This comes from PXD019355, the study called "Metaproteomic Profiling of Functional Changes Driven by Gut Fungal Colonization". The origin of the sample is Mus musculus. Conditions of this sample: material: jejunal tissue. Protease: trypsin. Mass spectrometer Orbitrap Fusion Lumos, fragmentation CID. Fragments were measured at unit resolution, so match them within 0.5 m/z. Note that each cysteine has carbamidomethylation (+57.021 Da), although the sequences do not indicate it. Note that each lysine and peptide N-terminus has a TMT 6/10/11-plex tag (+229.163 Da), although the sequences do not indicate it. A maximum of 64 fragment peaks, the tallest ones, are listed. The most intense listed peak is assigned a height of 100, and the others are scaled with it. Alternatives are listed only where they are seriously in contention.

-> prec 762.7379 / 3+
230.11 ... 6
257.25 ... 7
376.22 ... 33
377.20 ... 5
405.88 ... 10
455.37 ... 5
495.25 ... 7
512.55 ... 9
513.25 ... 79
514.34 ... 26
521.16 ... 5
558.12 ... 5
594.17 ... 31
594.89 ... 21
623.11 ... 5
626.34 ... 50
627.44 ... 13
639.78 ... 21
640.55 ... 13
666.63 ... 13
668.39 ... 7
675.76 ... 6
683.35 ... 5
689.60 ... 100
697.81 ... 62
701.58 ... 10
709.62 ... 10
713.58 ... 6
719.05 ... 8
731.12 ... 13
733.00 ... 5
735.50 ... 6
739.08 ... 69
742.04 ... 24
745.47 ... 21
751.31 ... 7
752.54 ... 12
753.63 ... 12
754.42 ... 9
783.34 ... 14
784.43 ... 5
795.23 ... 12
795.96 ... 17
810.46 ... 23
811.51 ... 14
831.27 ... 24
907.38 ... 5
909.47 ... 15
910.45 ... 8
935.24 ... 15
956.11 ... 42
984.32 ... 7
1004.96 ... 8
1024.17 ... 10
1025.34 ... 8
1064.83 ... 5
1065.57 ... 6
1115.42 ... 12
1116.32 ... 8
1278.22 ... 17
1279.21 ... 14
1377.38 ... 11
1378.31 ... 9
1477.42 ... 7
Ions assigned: 376.22 [y1] | 513.25 [y2] | 257.25 [y2++] | 626.34 [y3] | 810.46 [y5] | 405.88 [y5++] | 909.47 [y6] | 455.37 [y6++] | 666.63 [y9++] | 752.54 [y11++] | 521.16 [b3] | 668.39 [b4] | 783.34 [b5] | 1115.42 [b8] | 558.12 [b8++] | 639.78 [b9++] | 689.60 [b10++] | 739.08 [b11++] | 795.23 [b12++] | 831.27 [b13++] | 956.11 [b15++] | 495.25 [y2-H2O] | 377.20 [y1 isotope] | 514.34 [y2 isotope] | 627.44 [y3 isotope] | 784.43 [b5 isotope] | 811.51 [y5 isotope] | 910.45 [y6 isotope] | 1116.32 [b8 isotope]
Putative IDs:
* GSFFDGDCYVVLAIHK (99%)
PTMs: only the fixed ones; Precursor mass error: -0.1 ppm; Cleavages seen: 12 of 15; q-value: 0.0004; Protein match: Villin-1 (Vil1, Q62468); Residues: 38-53; Precursor neutral mass: 2285.192 Da